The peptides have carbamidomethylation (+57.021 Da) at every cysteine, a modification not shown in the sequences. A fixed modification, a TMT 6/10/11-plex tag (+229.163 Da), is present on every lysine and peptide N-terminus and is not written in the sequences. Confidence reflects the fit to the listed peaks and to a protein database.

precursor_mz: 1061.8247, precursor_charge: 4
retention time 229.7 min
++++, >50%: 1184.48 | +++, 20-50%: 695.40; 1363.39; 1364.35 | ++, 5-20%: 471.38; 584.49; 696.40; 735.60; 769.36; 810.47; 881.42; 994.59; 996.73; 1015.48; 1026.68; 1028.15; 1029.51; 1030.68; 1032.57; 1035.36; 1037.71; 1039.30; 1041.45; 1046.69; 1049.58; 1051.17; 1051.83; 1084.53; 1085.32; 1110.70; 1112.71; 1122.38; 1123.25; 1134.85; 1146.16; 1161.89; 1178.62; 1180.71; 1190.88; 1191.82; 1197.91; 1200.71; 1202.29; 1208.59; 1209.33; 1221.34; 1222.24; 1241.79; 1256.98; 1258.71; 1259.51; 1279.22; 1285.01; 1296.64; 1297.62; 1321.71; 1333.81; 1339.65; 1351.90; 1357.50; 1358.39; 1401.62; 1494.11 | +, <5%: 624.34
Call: GALLANFLTQGQVCCNGTRVFVQKEIADAFTK
How sure: confident, 99%
Calculated mass: 4243.2854 Da; Error: -3.7 ppm; Bond coverage: 16 of 31; Species: Rattus norvegicus; Precursor neutral mass: 4243.270 Da
Peak annotations: 471.38: b3, 584.49: b4, 624.34: y3, 695.40: y4, 696.40: y4 isotope, 769.36: b6, 810.47: y5, 881.42: y6, 994.59: y7, 1029.51: b8, 1039.30: y23+++, 1041.45: b24+++, 1084.53: b25+++, 1112.71: b9-H2O, 1134.85: y16++, 1146.16: b19++, 1221.34: y28+++, 1241.79: b10-NH3, 1258.71: b10, 1296.64: y30+++, 1351.90: y19++, 1494.11: y22++

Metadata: Species sampled: Rattus norvegicus. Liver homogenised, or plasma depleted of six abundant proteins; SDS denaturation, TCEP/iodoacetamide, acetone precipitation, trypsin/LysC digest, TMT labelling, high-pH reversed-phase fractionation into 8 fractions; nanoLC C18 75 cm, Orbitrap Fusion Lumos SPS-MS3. Sample details: strain: Han Wistar (RjHan:WI); time: 12 weeks on diet; diet: CDAA and CSAA animals mixed in one TMT plex. Digested with trypsin. The mass spectrometer used was Orbitrap Fusion Lumos, with CID as the fragmentation method. Fragment m/z values are accurate only to about 0.5.